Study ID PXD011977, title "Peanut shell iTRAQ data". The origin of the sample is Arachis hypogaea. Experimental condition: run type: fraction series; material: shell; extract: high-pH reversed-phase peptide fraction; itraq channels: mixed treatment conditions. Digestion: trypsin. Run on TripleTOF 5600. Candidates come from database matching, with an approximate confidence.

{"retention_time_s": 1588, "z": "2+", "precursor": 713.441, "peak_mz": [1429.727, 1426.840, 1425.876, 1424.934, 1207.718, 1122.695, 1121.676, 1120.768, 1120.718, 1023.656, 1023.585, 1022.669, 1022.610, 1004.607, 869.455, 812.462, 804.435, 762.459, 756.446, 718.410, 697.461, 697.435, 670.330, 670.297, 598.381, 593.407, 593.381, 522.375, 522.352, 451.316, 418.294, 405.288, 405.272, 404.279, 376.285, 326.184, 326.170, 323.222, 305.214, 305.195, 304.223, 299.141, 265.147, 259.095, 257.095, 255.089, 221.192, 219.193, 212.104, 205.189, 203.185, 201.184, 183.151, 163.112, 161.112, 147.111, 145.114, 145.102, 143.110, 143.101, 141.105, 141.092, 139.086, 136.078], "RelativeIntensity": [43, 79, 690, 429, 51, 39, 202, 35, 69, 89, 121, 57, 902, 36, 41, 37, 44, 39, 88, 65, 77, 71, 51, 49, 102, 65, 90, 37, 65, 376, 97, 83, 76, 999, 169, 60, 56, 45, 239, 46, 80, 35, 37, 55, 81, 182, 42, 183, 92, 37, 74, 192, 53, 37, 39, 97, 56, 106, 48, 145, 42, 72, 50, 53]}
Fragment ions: 326.170 -> PID internal, 376.285 -> a1, 404.279 -> b1, 451.316 -> y1, 598.381 -> y2, 697.461 -> y3, 1004.607 -> y6-H2O, 1022.610 -> y6, 1425.876 -> p
Plausible peptides:
1. [iTRAQ8plex]-VPIDVFK[iTRAQ8plex] (prob. 85%)
Molecular formula: C54[13C]14H112N14[15N]2O16
Calculated monoisotopic mass: 1424.8853 Da
Matched intensity: 43%
Cleavages seen: 4 of 6
Neutral mass: 1424.867 Da
Order not fixed by the main ion series: P2-D4